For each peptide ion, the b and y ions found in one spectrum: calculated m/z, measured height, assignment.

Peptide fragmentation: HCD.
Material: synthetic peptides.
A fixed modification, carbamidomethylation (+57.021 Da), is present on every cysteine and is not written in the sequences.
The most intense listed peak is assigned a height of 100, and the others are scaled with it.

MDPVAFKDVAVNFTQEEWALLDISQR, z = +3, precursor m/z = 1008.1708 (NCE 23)
175.1190 14 y1
247.0747 4 b2
303.1775 18 y2
344.1275 4 b3
390.2096 69 y3
443.1959 10 b4
503.2936 31 y4
514.2330 15 b5
551.3062 2 y9(2+)
618.3206 100 y5
644.3237 8 b12(2+)
661.3014 17 b6
717.8579 4 b13(2+)
731.4046 94 y6
744.3781 2 y12(2+)
768.3818 6 b14(2+)
789.3964 2 b7
794.9019 4 y13(2+)
832.4111 5 b15(2+)
844.4887 85 y7
868.4361 3 y14(2+)
896.9324 20 b16(2+)
904.4233 3 b8
915.5258 83 y8
961.4537 23 b17(2+)
1003.4918 22 b9
1054.4933 12 b18(2+)
1074.5288 18 b10
1090.0118 27 b19(2+)
1101.6051 52 y9
1146.5540 13 b20(2+)
1173.5973 36 b11
1181.6055 4 y20(2+)
1203.0959 5 b21(2+)
1230.6477 28 y10
1255.1398 2 y21(2+)
1260.6094 5 b22(2+)
1287.6401 11 b12
1290.6583 6 y22(2+)
1359.6903 19 y11
1434.7086 11 b13
1487.7489 12 y12
1535.7562 6 b14
1588.7965 8 y13
1921.9000 3 b17

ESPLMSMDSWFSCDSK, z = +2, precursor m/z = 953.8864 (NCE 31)
147.1128 5 y1
217.0819 5 b2
234.1448 20 y2
314.1347 10 b3
349.1718 12 y3
427.2187 31 b4
509.2024 24 y4
558.2592 16 b5
596.2344 69 y5
645.2913 6 b6
740.7807 3 y12(2+)
743.3029 51 y6
776.3317 1 b7
845.8491 72 y14(2+)
889.3651 3 y15(2+)
929.3822 24 y7
978.3907 1 b9
1016.4142 45 y8
1131.4412 49 y9
1164.4700 1 b10
1262.4817 38 y10
1349.5137 100 y11
1480.5542 52 y12
1593.6382 7 y13
1690.6909 2 y14

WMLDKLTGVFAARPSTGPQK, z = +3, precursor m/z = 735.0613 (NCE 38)
147.1128 85 y1
275.1714 12 y2
318.1271 89 b2
372.2242 36 y3
429.2456 25 y4
431.2112 16 b3
530.2933 15 y5
580.3146 35 y11(2+)
629.8488 12 y12(2+)
658.3595 32 y13(2+)
708.8834 89 y14(2+)
714.3781 56 y7
765.4254 65 y15(2+)
787.4171 24 b6
829.4728 32 y16(2+)
837.4453 45 b15(2+)
870.4792 15 y8
886.9863 19 y17(2+)
941.5163 50 y9
943.5283 26 y18(2+)
945.4863 34 b8
1012.5534 55 y10
1159.6218 100 y11
1315.7117 57 y13
1416.7594 66 y14
1529.8435 21 y15

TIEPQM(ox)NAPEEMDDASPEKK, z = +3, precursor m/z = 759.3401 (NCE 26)
147.1128 3 y1
215.1390 43 b2
275.2078 4 y2
344.1816 21 b3
501.3031 7 y4
510.7370 4 y9(2+)
588.3351 5 y5
688.3059 24 y12(2+)
723.8245 5 y13(2+)
774.3992 5 y7
780.8459 6 y14(2+)
854.3636 9 y15(2+)
889.4261 6 y8
901.4084 4 b8
966.9193 100 y17(2+)
1031.4407 19 y18(2+)
1375.6046 6 y12

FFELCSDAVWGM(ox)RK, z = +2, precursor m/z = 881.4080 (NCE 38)
147.1128 2 y1
295.1441 100 b2
303.2139 7 y2
424.1867 52 b3
432.2314 1 y7(2+)
450.2493 1 y3
507.2708 13 y4
537.2708 5 b4
669.8183 1 y11(2+)
693.3501 20 y5
792.4185 6 y6
863.4556 10 y7
978.4825 5 y8
1065.5146 9 y9
1225.5453 9 y10
1338.6293 3 y11
1467.6719 1 y12

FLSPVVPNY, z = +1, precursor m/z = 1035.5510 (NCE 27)
182.0812 1 y1
261.1598 1 b2
296.1241 3 y2
348.1918 6 b3
393.1768 90 y3
445.2445 2 b4
492.2453 18 y4
544.3130 28 b5
643.3813 100 b6
688.3665 26 y6
740.4341 2 b7
775.3985 7 y7
854.4771 2 b8

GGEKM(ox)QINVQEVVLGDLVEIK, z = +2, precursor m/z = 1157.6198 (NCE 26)
260.1969 40 y2
372.1878 15 b4
389.2395 51 y3
488.3079 24 y4
519.2231 14 b5
601.3920 70 y5
647.2817 42 b6
760.3658 100 b7
773.4404 89 y7
857.4274 15 b16(2+)
886.5244 83 y8
973.4772 79 b9
985.5928 62 y9
1028.0250 20 b19(2+)
1036.0770 15 y18(2+)
1084.6613 17 y10
1213.7039 34 y11
1230.5784 17 b11
1341.7625 54 y12

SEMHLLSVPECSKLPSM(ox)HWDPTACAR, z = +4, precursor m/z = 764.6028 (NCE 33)
175.1190 6 y1
217.0819 8 b2
246.1561 2 y2
338.1658 6 y6(2+)
348.1224 1 b3
406.1867 3 y3
449.2286 1 b8(2+)
477.2238 3 y4
485.1813 23 b4
557.2484 7 y9(2+)
562.2762 2 b10(2+)
578.2715 5 y5
598.2654 28 b5
644.9553 2 y16(3+)
674.2820 2 y11(2+)
675.3243 100 y6
685.8076 2 b12(2+)
711.3494 23 b6
720.3204 18 y18(3+)
722.8085 18 y12(2+)
779.3505 7 y13(2+)
790.3512 31 y7
794.3623 3 b20(3+)
798.3815 12 b7
806.3971 4 b14(2+)
843.3979 3 y14(2+)
854.9235 3 b15(2+)
886.9140 3 y15(2+)
897.4499 11 b8
898.4395 5 b16(2+)
966.9293 4 y16(2+)
976.4305 18 y8
1079.9769 5 y18(2+)
1113.4894 4 y9
1444.6096 4 y12